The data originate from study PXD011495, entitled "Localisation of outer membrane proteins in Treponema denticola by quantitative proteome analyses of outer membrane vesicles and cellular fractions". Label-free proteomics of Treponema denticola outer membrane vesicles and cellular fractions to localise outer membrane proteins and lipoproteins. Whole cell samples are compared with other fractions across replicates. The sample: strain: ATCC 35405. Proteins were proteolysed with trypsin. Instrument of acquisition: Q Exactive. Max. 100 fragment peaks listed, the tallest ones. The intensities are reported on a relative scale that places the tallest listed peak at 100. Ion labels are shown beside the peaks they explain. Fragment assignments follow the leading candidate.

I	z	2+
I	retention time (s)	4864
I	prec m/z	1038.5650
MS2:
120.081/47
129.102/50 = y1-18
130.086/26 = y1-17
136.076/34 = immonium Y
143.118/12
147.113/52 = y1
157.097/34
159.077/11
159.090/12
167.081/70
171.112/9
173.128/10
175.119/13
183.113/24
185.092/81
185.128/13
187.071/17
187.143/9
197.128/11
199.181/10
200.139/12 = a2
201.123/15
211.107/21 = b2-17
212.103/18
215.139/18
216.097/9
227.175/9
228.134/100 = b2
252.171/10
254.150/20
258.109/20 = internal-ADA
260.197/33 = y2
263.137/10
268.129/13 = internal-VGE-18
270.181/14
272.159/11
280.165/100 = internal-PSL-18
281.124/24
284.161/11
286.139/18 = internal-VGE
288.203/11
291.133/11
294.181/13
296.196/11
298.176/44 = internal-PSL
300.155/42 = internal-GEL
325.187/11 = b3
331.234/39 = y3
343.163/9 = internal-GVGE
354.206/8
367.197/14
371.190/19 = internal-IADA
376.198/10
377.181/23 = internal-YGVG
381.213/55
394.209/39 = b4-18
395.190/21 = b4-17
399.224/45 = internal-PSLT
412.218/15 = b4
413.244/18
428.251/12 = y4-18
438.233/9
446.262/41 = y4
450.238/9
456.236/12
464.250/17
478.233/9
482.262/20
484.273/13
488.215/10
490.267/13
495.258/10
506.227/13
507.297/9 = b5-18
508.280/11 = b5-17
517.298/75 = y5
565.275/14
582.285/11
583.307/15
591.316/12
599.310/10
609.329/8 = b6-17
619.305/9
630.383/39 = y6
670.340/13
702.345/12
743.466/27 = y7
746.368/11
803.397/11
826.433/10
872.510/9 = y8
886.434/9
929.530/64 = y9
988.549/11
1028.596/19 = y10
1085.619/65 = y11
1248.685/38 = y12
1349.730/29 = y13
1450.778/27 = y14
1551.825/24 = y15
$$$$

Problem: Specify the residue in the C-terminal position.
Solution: K = lysine.

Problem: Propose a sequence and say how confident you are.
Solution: LNPSLTTTYGVGELIADALK
Probability correct: 0.99